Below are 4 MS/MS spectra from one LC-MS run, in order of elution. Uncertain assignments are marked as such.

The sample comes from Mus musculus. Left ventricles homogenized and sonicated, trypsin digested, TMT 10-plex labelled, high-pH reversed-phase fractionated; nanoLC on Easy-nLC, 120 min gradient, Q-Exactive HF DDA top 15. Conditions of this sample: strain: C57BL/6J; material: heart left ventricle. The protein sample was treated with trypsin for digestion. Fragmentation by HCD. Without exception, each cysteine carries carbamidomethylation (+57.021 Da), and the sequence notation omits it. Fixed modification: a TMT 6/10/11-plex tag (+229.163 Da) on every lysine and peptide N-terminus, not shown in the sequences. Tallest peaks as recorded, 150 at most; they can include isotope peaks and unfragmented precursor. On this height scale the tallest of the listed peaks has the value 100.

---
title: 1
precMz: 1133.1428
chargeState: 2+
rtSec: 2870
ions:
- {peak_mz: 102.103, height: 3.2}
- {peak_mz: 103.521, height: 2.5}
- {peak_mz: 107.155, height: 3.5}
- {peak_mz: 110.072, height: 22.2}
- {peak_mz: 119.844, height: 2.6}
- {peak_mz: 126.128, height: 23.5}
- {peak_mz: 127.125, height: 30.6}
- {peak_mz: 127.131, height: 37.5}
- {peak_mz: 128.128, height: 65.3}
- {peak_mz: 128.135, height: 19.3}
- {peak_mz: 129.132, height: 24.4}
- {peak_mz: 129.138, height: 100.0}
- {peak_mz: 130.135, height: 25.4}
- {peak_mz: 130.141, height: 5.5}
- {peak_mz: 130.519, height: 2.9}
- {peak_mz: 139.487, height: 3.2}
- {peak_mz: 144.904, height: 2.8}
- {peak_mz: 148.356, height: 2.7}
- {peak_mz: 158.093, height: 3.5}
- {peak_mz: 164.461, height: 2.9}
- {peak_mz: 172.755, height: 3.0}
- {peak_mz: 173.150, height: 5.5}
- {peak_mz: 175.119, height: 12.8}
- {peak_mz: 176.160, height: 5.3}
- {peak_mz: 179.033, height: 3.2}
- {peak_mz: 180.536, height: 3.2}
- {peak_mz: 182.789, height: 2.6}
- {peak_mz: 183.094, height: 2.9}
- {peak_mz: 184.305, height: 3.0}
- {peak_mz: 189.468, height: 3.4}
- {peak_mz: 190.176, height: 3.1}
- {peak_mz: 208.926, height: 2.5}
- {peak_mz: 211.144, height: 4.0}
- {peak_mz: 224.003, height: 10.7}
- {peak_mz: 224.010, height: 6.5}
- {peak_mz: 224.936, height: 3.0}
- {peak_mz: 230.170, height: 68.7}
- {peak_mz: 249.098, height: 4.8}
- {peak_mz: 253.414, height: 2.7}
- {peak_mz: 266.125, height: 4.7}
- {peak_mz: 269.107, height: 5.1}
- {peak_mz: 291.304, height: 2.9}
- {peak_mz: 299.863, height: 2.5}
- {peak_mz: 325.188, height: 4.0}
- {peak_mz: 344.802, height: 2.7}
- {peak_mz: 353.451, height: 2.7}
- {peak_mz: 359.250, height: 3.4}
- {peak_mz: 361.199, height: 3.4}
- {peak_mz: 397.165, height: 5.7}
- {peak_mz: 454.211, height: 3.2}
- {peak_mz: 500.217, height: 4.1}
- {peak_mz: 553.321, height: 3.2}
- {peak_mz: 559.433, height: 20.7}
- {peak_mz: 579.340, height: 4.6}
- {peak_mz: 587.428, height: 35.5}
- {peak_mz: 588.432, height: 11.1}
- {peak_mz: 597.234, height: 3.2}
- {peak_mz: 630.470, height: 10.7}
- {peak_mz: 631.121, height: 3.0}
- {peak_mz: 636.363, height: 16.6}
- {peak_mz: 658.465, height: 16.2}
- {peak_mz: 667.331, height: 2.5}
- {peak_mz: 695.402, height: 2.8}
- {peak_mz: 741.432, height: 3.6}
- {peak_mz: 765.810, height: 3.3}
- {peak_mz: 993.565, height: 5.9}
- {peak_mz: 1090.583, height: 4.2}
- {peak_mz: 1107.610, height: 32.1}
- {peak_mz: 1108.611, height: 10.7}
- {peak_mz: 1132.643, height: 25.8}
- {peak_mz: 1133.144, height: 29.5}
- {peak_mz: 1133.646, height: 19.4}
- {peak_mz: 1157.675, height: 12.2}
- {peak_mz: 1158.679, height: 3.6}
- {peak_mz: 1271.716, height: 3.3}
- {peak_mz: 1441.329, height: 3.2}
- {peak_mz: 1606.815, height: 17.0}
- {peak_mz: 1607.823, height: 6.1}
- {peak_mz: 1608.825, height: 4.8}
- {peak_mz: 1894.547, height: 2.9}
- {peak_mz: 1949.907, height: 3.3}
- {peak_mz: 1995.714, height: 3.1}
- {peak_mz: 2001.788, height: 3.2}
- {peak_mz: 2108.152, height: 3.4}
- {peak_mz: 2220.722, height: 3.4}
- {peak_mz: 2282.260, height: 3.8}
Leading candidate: KAPGVMDNPLVMHQLR with an M+1 precursor
Certainty: 0.90
Interpreted peaks: 110.072 immonium H, 126.128 tag reporter, 127.125 tag reporter, 127.131 tag reporter, 128.128 tag reporter, 128.135 tag reporter, 129.132 tag reporter, 129.138 tag reporter, 130.135 tag reporter, 130.141 tag reporter, 158.093 y1-NH3, 175.119 y1, 211.144 PL internal, 230.170 intact tag, 266.125 HQ internal, 269.107 MH internal, 325.188 NPL internal, 397.165 MHQ internal, 500.217 PGVMD internal, 553.321 y4, 559.433 a1, 587.428 b1, 588.432 b1 M+1, 630.470 a2, 636.363 b8++, 658.465 b2, 667.331 y5-NH3, 741.432 b10++, 993.565 y8, 1090.583 y9-NH3, 1107.610 y9, 1108.611 y9 M+1, 1132.643 p++, 1133.144 p++ M+1, 1133.646 p++ M+2, 1157.675 b7, 1158.679 b7 M+1, 1271.716 b8, 1606.815 y14, 1607.823 y14 M+1, 1608.825 y14 M+2

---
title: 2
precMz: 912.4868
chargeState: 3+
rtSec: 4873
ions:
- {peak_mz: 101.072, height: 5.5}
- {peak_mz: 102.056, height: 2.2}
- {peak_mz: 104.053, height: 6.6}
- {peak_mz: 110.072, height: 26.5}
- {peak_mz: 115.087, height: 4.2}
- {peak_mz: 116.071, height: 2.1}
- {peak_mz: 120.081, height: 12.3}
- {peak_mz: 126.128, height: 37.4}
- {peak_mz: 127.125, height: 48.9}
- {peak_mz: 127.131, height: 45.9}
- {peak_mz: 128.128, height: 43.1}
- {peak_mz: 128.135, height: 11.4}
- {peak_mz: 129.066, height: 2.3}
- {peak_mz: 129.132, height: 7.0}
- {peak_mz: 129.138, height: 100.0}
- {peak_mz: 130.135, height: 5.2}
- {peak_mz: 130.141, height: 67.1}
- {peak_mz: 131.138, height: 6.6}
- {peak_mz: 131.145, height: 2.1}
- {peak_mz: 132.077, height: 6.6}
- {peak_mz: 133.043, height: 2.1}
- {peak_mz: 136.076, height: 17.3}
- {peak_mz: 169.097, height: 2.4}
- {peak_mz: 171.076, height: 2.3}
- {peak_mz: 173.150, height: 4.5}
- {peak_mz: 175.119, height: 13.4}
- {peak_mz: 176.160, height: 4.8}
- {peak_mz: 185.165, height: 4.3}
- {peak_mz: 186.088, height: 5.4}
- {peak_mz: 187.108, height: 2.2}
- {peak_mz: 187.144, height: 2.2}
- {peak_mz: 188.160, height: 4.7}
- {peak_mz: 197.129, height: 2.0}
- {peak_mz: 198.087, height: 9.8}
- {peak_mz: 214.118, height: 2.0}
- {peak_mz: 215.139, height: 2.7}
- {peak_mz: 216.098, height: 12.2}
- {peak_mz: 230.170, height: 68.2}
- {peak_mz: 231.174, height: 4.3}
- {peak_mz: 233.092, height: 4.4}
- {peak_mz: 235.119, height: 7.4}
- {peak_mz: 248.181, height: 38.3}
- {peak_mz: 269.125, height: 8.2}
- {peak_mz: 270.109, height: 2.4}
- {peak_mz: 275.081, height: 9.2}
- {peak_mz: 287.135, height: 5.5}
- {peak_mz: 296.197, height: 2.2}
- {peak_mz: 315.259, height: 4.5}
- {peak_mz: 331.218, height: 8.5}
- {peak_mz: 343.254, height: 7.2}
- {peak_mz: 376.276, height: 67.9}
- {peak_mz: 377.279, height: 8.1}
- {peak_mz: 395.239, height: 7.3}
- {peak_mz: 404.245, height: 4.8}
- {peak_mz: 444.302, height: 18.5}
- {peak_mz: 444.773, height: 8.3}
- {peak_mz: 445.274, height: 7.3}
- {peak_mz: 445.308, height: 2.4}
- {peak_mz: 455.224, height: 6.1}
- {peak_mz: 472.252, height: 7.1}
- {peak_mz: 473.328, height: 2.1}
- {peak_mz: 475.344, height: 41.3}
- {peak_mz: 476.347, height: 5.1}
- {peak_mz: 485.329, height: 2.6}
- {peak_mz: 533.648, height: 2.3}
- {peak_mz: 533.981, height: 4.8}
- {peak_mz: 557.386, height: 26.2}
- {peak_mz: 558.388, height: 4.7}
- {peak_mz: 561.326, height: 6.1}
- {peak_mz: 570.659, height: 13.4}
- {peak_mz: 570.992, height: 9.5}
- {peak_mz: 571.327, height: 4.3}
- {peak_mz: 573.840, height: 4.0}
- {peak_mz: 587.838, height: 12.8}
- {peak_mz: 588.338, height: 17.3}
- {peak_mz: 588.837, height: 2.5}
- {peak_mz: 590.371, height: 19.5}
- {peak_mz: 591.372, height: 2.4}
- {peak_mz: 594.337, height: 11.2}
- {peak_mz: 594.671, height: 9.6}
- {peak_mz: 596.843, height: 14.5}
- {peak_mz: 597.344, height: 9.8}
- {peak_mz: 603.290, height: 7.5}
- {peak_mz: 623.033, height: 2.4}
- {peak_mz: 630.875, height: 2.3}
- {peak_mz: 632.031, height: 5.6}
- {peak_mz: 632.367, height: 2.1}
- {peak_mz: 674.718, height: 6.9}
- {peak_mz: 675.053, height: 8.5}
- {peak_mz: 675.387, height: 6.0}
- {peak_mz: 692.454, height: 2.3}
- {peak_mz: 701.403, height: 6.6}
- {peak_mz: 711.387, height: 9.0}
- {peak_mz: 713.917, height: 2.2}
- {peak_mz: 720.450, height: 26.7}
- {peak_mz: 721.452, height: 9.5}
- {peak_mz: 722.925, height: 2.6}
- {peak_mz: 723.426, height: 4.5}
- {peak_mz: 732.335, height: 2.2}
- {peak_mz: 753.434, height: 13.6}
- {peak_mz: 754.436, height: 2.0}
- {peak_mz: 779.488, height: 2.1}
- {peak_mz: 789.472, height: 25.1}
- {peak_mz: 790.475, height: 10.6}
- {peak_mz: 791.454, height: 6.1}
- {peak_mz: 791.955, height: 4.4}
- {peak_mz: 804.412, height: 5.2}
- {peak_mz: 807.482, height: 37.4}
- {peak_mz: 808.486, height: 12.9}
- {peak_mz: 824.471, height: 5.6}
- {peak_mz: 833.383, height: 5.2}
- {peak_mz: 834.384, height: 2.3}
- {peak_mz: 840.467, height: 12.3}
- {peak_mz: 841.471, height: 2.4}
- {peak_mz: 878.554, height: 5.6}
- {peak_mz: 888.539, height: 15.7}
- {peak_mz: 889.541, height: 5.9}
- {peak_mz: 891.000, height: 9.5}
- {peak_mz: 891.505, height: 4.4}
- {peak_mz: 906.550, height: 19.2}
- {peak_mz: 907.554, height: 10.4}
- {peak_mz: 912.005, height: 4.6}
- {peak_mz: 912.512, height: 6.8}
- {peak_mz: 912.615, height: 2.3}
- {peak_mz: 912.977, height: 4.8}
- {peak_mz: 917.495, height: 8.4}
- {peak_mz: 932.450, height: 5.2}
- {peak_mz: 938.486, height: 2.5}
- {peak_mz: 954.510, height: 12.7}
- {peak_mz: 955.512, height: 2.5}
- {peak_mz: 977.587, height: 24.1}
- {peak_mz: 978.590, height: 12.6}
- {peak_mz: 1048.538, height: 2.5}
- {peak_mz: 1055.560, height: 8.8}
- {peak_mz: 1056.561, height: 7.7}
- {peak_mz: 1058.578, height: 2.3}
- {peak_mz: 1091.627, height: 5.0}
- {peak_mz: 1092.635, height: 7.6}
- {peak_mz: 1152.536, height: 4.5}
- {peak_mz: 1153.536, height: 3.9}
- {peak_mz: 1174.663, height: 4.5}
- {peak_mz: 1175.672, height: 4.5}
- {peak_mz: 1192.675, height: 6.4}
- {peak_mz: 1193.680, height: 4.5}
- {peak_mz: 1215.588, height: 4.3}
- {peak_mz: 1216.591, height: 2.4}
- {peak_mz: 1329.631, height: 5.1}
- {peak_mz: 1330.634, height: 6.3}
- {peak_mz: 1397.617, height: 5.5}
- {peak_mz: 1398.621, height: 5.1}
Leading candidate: TILYSVANTLVN(+0.98)CTNSYDVK with an M+1 precursor
Certainty: 0.45
Competing matches: TILYSVANTLVNCTNSYDVK with an M+2 precursor (confidence 0.40)
Interpreted peaks, assuming the first: 126.128 tag reporter, 127.125 tag reporter, 127.131 tag reporter, 128.128 tag reporter, 128.135 tag reporter, 129.132 tag reporter, 129.138 tag reporter, 130.135 tag reporter, 130.141 tag reporter, 131.138 tag reporter, 131.145 tag reporter, 133.043 immonium C(cam), 136.076 immonium Y, 169.097 SV-H2O internal, 186.088 AN internal, 187.108 SV internal, 187.144 TL-CO internal, 197.129 TL-H2O internal, 198.087 NT-H2O internal, 215.139 TL internal, 216.098 NT internal, 230.170 intact tag, 231.174 intact tag M+1, 269.125 ANT-H2O internal, 287.135 ANT internal, 331.218 b1, 376.276 y1, 377.279 y1 M+1, 444.302 b2, 445.308 b2 M+1, 475.344 y2, 476.347 y2 M+1, 557.386 b3, 558.388 b3 M+1, 590.371 y3, 591.372 y3 M+1, 692.454 a4, 720.450 b4, 721.452 b4 M+1, 753.434 y4, 754.436 y4 M+1, 779.488 a5, 789.472 b5-H2O, 790.475 b5-H2O M+1, 807.482 b5, 808.486 b5 M+1, 840.467 y5, 841.471 y5 M+1, 878.554 a6, 888.539 b6-H2O, 889.541 b6-H2O M+1, 906.550 b6, 907.554 b6 M+1, 954.510 y6, 955.512 y6 M+1, 977.587 b7, 978.590 b7 M+1, 1055.560 y7, 1056.561 y7 M+1, 1091.627 b8, 1092.635 b8 M+1, 1174.663 b9-H2O, 1175.672 b9-H2O M+1, 1192.675 b9, 1193.680 b9 M+1, 1215.588 y8, 1216.591 y8 M+1

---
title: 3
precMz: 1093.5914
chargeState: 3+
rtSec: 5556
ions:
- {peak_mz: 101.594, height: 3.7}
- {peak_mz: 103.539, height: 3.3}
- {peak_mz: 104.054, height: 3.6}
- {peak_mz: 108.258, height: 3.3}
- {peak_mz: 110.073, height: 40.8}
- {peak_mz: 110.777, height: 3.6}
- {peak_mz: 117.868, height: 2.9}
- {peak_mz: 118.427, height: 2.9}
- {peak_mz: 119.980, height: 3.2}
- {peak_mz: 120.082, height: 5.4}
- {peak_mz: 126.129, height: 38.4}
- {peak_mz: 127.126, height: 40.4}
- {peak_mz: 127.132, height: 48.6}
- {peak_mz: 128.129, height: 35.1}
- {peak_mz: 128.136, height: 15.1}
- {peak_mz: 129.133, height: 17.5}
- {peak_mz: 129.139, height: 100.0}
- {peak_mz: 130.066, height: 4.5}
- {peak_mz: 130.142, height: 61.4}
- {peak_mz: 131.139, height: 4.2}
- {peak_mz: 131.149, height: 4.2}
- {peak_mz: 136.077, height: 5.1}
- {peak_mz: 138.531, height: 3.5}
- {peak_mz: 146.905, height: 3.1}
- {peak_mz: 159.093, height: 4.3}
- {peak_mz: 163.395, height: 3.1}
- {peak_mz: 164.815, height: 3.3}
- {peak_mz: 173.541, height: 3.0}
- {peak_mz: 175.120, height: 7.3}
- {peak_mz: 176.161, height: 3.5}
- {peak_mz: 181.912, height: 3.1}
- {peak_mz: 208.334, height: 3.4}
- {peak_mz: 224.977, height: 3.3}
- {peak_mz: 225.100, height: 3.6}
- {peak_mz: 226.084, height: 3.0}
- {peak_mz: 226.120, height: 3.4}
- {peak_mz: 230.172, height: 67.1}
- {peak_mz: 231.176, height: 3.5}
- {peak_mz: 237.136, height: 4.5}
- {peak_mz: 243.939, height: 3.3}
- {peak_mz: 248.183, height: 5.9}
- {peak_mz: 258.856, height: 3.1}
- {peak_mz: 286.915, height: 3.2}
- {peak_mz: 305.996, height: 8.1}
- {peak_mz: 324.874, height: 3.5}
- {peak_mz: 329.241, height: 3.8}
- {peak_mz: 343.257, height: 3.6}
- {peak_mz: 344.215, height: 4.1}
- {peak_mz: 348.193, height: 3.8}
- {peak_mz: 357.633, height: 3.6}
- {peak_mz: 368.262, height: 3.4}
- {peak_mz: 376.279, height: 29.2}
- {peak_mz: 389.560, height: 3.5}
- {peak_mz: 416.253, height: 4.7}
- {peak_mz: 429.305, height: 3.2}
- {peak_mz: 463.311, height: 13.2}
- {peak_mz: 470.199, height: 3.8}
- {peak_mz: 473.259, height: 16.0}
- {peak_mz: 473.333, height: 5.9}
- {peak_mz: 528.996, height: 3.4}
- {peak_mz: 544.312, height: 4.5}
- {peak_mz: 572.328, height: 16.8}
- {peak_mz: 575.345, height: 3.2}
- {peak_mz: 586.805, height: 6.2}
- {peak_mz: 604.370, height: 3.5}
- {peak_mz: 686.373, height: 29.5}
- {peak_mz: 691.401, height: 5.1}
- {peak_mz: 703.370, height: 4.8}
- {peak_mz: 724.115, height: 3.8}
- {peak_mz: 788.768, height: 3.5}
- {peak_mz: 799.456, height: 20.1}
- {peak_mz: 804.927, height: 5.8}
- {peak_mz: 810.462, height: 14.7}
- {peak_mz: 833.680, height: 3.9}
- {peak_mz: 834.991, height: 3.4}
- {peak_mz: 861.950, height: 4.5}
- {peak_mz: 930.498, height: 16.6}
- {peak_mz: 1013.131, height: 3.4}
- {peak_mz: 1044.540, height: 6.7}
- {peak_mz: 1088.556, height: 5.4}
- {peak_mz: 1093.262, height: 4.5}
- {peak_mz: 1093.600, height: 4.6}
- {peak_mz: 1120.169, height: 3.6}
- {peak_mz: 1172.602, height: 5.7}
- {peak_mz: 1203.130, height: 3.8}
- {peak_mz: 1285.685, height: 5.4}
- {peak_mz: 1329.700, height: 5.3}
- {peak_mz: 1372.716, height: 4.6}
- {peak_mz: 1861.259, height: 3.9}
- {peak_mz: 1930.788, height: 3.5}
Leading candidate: NEVNIMNQLSHVNLIQLYDAFESK with an M+1 precursor
Certainty: 0.90
Interpreted peaks: 104.054 immonium M, 110.073 immonium H, 120.082 immonium F, 126.129 tag reporter, 127.126 tag reporter, 127.132 tag reporter, 128.129 tag reporter, 128.136 tag reporter, 129.133 tag reporter, 129.139 tag reporter, 130.142 tag reporter, 131.139 tag reporter, 131.149 tag reporter, 136.077 immonium Y, 225.100 SH internal, 230.172 intact tag, 231.176 intact tag M+1, 237.136 HV internal, 344.215 b1, 376.279 y1, 463.311 y2, 473.259 b2, 572.328 b3, 686.373 b4, 799.456 b5, 804.927 b12++, 810.462 y5, 861.950 b13++, 930.498 b6, 1044.540 b7, 1088.556 y7, 1093.262 p+++, 1093.600 p+++ M+1, 1172.602 b8, 1285.685 b9, 1329.700 y9, 1372.716 b10

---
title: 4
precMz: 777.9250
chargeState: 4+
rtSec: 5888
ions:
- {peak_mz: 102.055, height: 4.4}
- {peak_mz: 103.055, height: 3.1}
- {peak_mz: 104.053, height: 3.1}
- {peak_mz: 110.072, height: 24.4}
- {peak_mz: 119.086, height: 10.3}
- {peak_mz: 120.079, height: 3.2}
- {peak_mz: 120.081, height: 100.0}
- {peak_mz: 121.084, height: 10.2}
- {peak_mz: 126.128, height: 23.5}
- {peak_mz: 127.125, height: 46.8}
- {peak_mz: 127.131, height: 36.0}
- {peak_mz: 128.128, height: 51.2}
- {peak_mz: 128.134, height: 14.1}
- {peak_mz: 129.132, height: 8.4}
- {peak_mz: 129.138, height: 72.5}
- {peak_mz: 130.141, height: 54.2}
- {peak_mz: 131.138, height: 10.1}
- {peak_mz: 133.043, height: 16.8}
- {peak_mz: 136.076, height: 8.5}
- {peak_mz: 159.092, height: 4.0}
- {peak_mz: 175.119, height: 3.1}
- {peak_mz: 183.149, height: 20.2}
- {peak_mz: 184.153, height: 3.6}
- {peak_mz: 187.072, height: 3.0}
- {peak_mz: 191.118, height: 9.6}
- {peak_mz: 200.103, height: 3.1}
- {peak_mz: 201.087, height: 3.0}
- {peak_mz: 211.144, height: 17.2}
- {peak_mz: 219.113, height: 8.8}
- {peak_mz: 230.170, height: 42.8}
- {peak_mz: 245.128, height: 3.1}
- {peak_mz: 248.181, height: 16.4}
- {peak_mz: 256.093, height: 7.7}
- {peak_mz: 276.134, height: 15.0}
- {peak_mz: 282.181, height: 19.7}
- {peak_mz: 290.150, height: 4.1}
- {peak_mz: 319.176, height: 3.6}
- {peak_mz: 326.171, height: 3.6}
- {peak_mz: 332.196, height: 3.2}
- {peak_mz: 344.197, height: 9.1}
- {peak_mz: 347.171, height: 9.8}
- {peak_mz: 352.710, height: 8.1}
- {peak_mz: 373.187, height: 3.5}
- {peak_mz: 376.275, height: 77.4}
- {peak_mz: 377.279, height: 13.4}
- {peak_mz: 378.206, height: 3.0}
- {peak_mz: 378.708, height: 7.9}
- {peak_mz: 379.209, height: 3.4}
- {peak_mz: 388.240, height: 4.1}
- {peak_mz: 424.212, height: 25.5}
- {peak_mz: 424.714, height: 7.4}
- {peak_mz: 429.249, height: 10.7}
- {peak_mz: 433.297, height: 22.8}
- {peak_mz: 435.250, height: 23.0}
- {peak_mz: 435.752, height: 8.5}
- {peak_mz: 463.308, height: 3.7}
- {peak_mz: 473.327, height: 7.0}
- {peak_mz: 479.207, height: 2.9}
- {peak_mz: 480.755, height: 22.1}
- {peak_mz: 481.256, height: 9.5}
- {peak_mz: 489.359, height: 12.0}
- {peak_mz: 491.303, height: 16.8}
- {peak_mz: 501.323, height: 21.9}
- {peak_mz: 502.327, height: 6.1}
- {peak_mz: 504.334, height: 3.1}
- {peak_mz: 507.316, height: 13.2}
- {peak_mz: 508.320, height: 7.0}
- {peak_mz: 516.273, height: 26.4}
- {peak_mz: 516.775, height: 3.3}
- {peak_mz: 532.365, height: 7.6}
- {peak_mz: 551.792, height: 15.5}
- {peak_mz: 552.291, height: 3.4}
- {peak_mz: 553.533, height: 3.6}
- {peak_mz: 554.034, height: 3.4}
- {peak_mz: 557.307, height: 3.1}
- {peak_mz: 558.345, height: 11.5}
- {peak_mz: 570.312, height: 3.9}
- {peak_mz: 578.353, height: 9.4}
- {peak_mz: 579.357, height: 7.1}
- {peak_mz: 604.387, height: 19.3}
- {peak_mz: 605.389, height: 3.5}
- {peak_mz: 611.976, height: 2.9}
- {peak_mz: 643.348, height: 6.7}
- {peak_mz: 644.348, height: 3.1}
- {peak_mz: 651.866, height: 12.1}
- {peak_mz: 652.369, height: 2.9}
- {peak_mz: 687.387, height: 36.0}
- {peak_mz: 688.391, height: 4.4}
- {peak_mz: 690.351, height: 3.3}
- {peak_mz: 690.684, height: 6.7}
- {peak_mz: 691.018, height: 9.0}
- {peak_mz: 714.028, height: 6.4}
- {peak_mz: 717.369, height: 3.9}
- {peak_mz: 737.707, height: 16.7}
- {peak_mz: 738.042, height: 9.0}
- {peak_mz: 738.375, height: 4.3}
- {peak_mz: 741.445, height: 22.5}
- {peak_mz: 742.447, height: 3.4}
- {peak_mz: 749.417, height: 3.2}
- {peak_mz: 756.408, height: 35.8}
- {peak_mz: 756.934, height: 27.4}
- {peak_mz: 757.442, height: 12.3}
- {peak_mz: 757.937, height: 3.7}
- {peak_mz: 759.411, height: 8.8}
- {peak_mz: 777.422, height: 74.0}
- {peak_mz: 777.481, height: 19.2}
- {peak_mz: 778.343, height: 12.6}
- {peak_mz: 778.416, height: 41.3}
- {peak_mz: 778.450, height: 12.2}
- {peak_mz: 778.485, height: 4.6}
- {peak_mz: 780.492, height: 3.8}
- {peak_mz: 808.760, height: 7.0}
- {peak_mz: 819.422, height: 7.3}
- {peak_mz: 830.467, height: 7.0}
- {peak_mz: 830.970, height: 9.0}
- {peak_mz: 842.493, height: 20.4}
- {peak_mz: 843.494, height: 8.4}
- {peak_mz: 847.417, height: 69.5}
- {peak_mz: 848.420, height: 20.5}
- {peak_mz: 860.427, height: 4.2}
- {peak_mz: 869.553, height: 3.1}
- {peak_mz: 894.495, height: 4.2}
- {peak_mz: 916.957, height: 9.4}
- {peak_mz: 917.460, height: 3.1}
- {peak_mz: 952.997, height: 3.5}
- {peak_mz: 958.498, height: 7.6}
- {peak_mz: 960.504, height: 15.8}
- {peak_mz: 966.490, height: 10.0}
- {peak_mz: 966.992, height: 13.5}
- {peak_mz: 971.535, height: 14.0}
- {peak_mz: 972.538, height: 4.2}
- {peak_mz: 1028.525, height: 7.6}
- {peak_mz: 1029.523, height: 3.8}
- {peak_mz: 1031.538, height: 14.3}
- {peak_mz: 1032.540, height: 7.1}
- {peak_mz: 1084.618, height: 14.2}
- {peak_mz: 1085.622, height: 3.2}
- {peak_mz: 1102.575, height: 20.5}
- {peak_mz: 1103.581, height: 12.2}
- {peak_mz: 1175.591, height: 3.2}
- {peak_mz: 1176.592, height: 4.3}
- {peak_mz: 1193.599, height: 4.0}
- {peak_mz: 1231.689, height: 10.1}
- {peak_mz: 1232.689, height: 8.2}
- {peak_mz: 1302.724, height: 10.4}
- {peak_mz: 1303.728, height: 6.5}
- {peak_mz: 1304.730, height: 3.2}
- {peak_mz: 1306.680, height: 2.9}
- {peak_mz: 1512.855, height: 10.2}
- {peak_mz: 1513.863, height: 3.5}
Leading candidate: SALGECLAAFAGAFPIAFLETHLDK with an M+1 precursor
Certainty: 0.99
Interpreted peaks: 102.055 immonium E, 110.072 immonium H, 120.081 immonium F, 121.084 immonium F M+1, 126.128 tag reporter, 127.125 tag reporter, 127.131 tag reporter, 128.128 tag reporter, 128.134 tag reporter, 129.132 tag reporter, 129.138 tag reporter, 130.141 tag reporter, 131.138 tag reporter, 133.043 immonium C(cam), 183.149 PI-CO internal, 184.153 PI-CO internal M+1, 187.072 GE internal, 191.118 AF-CO internal, 200.103 AGA internal, 211.144 PI internal, 219.113 AF internal, 230.170 intact tag, 245.128 FP internal, 276.134 FAG internal, 282.181 PIA internal, 290.150 AAF internal, 332.196 IAF internal, 347.171 AFAG internal, 373.187 GAFP internal, 376.275 y1, 377.279 y1 M+1, 388.240 b2, 429.249 AFPI internal, 473.327 a3, 491.303 y2, 501.323 b3, 502.327 b3 M+1, 558.345 b4, 604.387 y3, 605.389 y3 M+1, 643.348 y9-NH3++, 651.866 y9++, 652.369 y9++ M+1, 687.387 b5, 688.391 b5 M+1, 741.445 y4, 742.447 y4 M+1, 756.934 y11++, 757.442 y11++ M+1, 757.937 y11++ M+2, 819.422 a6, 830.467 y12++, 830.970 y12++ M+1, 842.493 y5, 843.494 y5 M+1, 847.417 b6, 848.420 b6 M+1, 894.495 y14++, 960.504 b7, 971.535 y6, 972.538 y6 M+1, 1031.538 b8, 1032.540 b8 M+1, 1084.618 y7, 1085.622 y7 M+1, 1102.575 b9, 1103.581 b9 M+1, 1231.689 y8, 1232.689 y8 M+1, 1302.724 y9, 1303.728 y9 M+1, 1304.730 y9 M+2, 1512.855 y11, 1513.863 y11 M+1